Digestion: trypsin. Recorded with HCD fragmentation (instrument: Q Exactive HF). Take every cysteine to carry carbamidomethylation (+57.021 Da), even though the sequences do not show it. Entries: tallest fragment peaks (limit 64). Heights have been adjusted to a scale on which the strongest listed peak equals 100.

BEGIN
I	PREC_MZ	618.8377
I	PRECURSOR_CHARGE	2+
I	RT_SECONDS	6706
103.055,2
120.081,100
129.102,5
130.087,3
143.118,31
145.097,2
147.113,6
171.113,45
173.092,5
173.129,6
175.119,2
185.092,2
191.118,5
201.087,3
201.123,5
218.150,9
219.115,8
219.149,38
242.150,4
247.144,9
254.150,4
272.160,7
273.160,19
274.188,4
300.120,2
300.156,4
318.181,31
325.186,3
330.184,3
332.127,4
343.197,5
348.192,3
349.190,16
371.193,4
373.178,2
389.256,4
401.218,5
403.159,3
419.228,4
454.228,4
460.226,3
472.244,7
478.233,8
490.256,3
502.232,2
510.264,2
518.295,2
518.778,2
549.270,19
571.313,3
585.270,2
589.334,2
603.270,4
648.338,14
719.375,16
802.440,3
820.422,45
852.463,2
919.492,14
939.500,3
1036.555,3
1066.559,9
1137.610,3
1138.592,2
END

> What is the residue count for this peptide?
The peptide has 12 residues.

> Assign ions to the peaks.
y1 147.113, y2 218.150, y3 349.190, y4 478.233, y5 549.270, y6 648.338, y7 719.375, y8 820.422, y9 919.492, y10 1066.559, b2 171.113, b3 318.181, b5 518.295, b6 589.334, y1-H2O 129.102, y1-NH3 130.087, y2-NH3 201.123, y4-H2O 460.226, a2 143.118, internal-TA-CO 145.097, internal-TA 173.092, internal-AE 201.087, internal-FV-CO 219.149, internal-AVA 242.150, internal-FV 247.144, internal-VTA-H2O 254.150, internal-VTA 272.160, internal-VAE 300.156, internal-FVT-H2O 330.184, internal-AEM 332.127, internal-TAVA 343.197, internal-FVT 348.192, internal-AVAE 371.193, internal-AFVT 419.228, immonium F 120.081

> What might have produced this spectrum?
VAFVTAVAEMAK [99%]